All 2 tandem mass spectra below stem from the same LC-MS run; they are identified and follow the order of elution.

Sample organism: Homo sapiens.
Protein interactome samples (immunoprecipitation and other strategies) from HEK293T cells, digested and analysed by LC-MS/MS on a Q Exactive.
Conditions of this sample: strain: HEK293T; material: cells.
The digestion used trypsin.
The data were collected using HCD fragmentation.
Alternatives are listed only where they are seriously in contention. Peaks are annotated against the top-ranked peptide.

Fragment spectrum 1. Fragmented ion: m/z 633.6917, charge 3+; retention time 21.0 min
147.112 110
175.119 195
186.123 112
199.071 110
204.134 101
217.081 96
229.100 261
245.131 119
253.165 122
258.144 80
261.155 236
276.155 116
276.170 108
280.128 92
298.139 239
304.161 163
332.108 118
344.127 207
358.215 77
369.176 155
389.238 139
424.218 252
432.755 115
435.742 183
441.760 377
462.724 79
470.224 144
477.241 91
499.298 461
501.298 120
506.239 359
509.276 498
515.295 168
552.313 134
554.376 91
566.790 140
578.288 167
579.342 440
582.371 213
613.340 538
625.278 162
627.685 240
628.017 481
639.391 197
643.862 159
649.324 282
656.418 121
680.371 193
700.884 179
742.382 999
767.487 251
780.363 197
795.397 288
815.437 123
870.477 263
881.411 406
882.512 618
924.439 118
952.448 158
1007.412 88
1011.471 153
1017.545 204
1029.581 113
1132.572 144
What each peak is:
y1 175.119
int GK 186.123
b2-NH3 253.165
int KE 258.144
int FK 276.170
b9-H2O++ 432.755
y7++ 435.742
b9++ 441.760
y4 499.298
y8++ 509.276
b10++ 515.295
a6 554.376
y9++ 566.790
b11++ 579.342
b6 582.371
y5 613.340
p-H2O+++ 627.685
p-NH3+++ 628.017
b7 639.391
b12++ 643.862
b13++ 700.884
y6 742.382
b8 767.487
y15++ 815.437
y7 870.477
b9 882.512
y8 1017.545
b10 1029.581
y9 1132.572
Proposed sequence: LRAAGIGKDFKENPNLR
Conf.: very strong, 99%
Molecular formula: C83H139N27O24; Species: Homo sapiens

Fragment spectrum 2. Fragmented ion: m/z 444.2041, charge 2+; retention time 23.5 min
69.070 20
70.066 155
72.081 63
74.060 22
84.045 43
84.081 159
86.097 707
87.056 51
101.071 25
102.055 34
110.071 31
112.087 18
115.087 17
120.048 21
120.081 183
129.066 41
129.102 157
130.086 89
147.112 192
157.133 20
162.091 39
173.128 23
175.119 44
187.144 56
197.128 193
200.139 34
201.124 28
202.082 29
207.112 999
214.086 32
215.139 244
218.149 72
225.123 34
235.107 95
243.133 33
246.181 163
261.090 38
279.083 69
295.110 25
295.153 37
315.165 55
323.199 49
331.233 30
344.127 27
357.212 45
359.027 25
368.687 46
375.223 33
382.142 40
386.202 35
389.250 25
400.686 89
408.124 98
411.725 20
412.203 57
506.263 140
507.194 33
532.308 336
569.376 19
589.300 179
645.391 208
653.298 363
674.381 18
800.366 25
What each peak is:
imm V 72.081
imm E-H2O 84.045
imm K-NH3 84.081
imm E 102.055
imm F 120.081
y1-H2O 129.102
y1-NH3 130.086
y1 147.112
a2 207.112
b2 235.107
y2 246.181
y3-H2O 357.212
y6-CH4SO++ 368.687
y3 375.223
b3 382.142
y6++ 400.686
int M(ox)ME 408.124
p-CH4SO++ 412.203
y4 506.263
int M(ox)MEV 507.194
y5-CH4SO 589.300
y5 653.298
y6 800.366
Proposed sequence: SFM(ox)MEVK
Conf.: very strong, 99%
Molecular formula: C38H62N8O12S2; Species: Homo sapiens